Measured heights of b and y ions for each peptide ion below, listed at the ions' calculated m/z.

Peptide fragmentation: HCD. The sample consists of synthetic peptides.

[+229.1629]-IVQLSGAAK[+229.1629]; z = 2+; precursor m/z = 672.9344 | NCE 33
343.254[100.00] b1,662.403[74.02] y5,570.381[62.01] b3,442.323[58.01] b2,1002.615[54.98] y8,376.276[52.00] y1,683.465[42.99] b4,903.546[41.99] y7,
775.488[38.99] y6,575.371[36.01] y4,447.313[26.00] y2,770.497[18.01] b5,518.350[12.00] y3,898.556[11.00] b7,969.593[11.00] b8,827.519[9.00] b6

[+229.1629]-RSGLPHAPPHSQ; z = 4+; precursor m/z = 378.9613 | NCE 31
370.734[100.00] b5 2+,439.264[79.98] b6 2+,322.208[68.02] b4 2+,474.782[64.99] b7 2+,565.273[42.99] y5,293.178[39.99] b6 3+,316.857[22.00] b7 3+,468.220[21.00] y4,
234.108[15.00] y2,147.076[14.00] y1,371.167[14.00] y3,283.140[12.00] y5 2+,643.409[9.00] b4,265.666[8.00] b3 2+,456.256[5.00] b11 3+,523.309[5.00] b8 2+,
636.310[5.00] y6,740.462[5.00] b5,427.246[3.00] b10 3+,530.325[1.00] b3

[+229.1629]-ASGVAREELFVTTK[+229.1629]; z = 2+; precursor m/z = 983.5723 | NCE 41
376.276[100.00] y1,578.371[64.01] y3,477.323[56.01] y2,544.329[54.98] b4,445.261[42.99] b3,301.207[39.99] b1,615.366[27.00] b5,677.440[26.00] y4,
1029.553[25.00] b8,388.239[23.00] b2,771.467[21.00] b6,824.508[18.99] y5,645.356[17.00] b10 2+,937.592[16.00] y6,900.510[10.00] b7,515.280[9.00] b8 2+,
1289.705[8.00] b10,571.822[6.00] b9 2+,676.393[5.00] y9 2+,694.890[5.00] b11 2+,789.956[5.00] y12 2+,1066.635[5.00] y7,1195.677[5.00] y8,1388.774[5.00] b11,
745.414[4.00] b12 2+,1590.869[3.00] b13

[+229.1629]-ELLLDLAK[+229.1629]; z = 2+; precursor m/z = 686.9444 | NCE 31
813.492[100.00] b5,560.397[90.92] y3,585.381[54.54] b3,788.508[54.54] y5,675.424[50.00] y4,359.213[45.46] b1,472.297[45.46] b2,376.276[40.92] y1,
1014.676[36.35] y7,698.465[31.81] b4,901.592[31.81] y6,447.313[27.27] y2,926.576[27.27] b6,997.613[27.27] b7

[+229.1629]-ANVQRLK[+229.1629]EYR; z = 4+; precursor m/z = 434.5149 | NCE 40
415.250[100.00] b2,338.182[83.98] y2,301.207[40.99] b1,175.119[39.99] y1,469.287[27.00] y5 2+,466.626[26.00] b8 3+,514.319[22.00] b3,520.980[14.00] b9 3+,
412.745[13.00] y4 2+,399.743[8.00] b5 2+,467.225[8.00] y3,478.951[5.00] y9 3+,642.377[5.00] b4,423.612[4.00] b7 3+,440.936[3.00] y8 3+,717.923[2.00] y9 2+,
407.914[1.00] y7 3+,456.285[1.00] b6 2+,611.367[1.00] y7 2+

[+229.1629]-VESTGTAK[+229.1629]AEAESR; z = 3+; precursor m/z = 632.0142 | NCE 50
262.151[100.00] y2,175.119[56.98] y1,458.281[40.99] b2,329.239[36.01] b1,462.231[30.00] y4,545.313[18.99] b3,662.310[15.00] y6,616.866[14.00] b8 2+,
703.382[14.00] b5,804.430[14.00] b6,646.361[11.00] b4,591.273[8.00] y5,875.467[6.00] b7,391.194[5.00] y3,716.906[5.00] b10 2+,652.385[4.00] b9 2+

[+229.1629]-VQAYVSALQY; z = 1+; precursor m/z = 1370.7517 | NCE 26
1061.619[100.00] b8,1189.678[83.01] b9,790.466[79.00] b5,948.535[60.99] b7,691.398[39.99] b4,877.498[37.99] b6,528.334[18.99] b3,457.297[10.00] b2,
329.239[6.00] b1,1042.520[4.00] y9,843.425[1.00] y7

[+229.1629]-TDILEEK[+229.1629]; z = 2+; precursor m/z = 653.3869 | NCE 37
446.245[100.00] b2,376.276[37.99] y1,559.329[33.01] b3,505.318[30.00] y2,801.456[28.00] b5,634.361[26.00] y3,672.413[26.00] b4,860.529[25.00] y5,
747.445[24.00] y4,331.218[15.00] b1,975.556[12.00] y6

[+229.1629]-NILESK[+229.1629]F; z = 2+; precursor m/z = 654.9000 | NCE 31
852.503[100.00] y5,572.361[73.00] b6 2+,457.297[71.00] b2,699.424[71.00] b4,610.376[66.99] y3,739.419[64.99] y4,344.213[62.99] b1,965.587[49.00] y6,
570.381[47.00] b3,786.456[22.00] b5,523.344[18.99] y2,166.086[3.00] y1

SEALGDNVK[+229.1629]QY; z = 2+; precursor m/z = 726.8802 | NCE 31
1052.557[100.00] y7,288.119[62.01] b3,667.398[52.00] y3,217.082[43.99] b2,995.536[22.00] y6,880.509[21.00] y5,1165.641[15.00] y8,766.466[11.00] y4,
1236.679[9.00] y9,636.343[8.00] b10 2+,1143.621[6.00] b9,310.140[4.00] y2,583.324[4.00] y8 2+,401.203[3.00] b4

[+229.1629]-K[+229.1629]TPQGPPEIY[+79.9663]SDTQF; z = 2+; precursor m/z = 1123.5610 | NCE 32
926.468[100.00] b12 2+,688.476[91.99] b2,647.382[81.01] b8 2+,913.587[64.01] b4,703.924[60.01] b9 2+,970.609[58.01] b5,825.439[50.00] b10 2+,587.428[46.00] b1,
1041.021[42.99] b14 2+,976.992[30.00] b13 2+,868.955[21.00] b11 2+,1276.513[18.99] y10,1293.757[18.99] b8,1333.535[17.00] y11,1406.841[15.00] b9,1558.646[11.00] y13,
294.145[10.00] y2

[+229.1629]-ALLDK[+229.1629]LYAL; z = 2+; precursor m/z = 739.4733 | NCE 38
638.407[100.00] b7 2+,556.876[79.00] b6 2+,642.402[75.00] b4,301.207[52.98] b1,673.926[52.00] b8 2+,500.334[48.00] b5 2+,414.291[41.99] b2,836.544[35.01] y5,
527.375[21.00] b3,951.571[14.00] y6,1064.655[13.00] y7,1177.739[12.00] y8,203.139[2.00] y2,999.660[2.00] b5,1112.744[2.00] b6

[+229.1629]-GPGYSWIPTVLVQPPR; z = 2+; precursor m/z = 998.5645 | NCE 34
1006.604[100.00] y9,990.525[77.00] b7,369.224[40.99] y3,877.441[39.99] b6,287.192[36.01] b1,604.329[28.00] b4,691.361[24.00] b5,1119.688[16.00] y10,
497.283[12.00] y4,1392.800[12.00] y12,441.266[11.00] b3,1305.768[11.00] y11,709.436[9.00] y6,175.119[6.00] y1,596.352[5.00] y5,855.472[5.00] y15 2+,
1287.693[5.00] b10,1400.778[4.00] b11,1627.905[4.00] b13,1709.937[4.00] y15,272.172[3.00] y2,909.552[3.00] y8,1188.625[3.00] b9,1499.846[3.00] b12,
384.244[2.00] b2,808.504[2.00] y7

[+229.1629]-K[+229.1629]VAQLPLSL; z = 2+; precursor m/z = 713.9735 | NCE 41
443.300[100.00] b4 2+,499.842[26.00] b5 2+,885.592[16.00] b4,587.428[13.00] b1,757.534[10.00] b3,219.134[7.00] y2,686.497[7.00] b2,132.102[3.00] y1,
998.676[3.00] b5,548.368[2.00] b6 2+